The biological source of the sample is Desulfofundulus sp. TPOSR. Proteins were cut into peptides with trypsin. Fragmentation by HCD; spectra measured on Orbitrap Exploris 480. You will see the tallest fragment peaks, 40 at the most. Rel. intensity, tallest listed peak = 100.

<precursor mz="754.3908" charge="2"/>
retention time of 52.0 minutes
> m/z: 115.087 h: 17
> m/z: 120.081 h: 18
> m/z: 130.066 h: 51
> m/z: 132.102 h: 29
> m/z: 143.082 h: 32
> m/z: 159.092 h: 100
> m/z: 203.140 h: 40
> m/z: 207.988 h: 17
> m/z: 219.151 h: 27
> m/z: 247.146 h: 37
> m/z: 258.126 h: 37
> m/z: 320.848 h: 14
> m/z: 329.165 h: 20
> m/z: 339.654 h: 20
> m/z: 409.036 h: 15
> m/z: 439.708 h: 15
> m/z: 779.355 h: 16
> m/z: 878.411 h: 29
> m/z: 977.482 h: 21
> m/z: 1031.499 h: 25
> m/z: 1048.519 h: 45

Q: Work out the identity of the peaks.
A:
115.09  int AA-28
120.08  immonium F
132.10  y1
143.08  int AA
159.09  immonium W
203.14  y2
219.15  a2
247.15  b2
258.13  int AW
329.17  int AWA
878.41  b8
977.48  b9
1031.50  b10-17
1048.52  b10

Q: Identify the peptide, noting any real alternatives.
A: VFMTGNEVVAWAAL 0.99

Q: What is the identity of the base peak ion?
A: The signal at m/z 159.092 corresponds to immonium W, namely the immonium ion of tryptophan.